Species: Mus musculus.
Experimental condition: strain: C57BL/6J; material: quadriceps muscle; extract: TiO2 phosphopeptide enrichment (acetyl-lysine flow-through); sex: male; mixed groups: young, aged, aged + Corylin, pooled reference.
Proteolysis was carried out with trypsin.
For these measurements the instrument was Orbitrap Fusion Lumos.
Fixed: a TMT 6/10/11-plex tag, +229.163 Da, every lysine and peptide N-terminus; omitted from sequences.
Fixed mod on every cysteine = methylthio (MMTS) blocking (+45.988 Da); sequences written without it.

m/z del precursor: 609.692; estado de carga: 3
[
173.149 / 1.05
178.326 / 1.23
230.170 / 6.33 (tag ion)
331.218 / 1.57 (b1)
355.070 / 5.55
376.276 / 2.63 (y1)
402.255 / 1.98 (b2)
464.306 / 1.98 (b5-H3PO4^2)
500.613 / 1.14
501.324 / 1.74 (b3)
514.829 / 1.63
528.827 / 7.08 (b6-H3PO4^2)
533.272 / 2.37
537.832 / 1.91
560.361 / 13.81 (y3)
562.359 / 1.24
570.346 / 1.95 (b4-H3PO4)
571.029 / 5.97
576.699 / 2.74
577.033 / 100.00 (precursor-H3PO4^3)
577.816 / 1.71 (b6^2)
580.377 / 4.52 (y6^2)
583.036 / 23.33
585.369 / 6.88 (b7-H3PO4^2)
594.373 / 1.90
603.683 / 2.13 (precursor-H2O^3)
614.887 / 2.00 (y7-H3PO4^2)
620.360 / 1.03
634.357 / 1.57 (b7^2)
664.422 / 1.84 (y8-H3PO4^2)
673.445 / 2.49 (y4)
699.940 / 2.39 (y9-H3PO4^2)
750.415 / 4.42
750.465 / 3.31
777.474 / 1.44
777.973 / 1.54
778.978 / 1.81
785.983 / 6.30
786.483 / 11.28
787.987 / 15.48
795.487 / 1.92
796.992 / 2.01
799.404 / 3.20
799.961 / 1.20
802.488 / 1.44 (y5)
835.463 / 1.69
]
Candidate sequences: {"TAVS[Phospho]KEIPSK": "99%"}
Bond coverage: 8 of 9
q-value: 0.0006
Protein's organism: Mus musculus
Residues whose order the peaks leave open: P8-S9